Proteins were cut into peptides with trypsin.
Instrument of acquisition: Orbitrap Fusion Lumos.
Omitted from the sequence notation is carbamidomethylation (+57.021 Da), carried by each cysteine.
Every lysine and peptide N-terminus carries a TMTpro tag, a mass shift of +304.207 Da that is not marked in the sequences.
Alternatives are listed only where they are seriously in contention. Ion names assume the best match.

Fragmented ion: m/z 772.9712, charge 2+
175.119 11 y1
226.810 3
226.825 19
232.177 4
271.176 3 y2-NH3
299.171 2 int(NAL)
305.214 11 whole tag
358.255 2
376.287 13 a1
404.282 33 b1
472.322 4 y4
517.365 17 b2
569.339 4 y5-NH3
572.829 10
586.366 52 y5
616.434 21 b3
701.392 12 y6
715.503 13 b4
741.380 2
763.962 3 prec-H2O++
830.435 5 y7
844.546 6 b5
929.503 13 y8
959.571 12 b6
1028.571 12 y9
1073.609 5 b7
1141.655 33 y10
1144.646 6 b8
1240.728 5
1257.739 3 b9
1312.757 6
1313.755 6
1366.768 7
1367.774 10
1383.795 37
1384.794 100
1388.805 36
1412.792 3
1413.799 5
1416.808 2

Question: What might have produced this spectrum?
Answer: VLVVEDNALLR
Posterior probability: 99%
Other candidates: none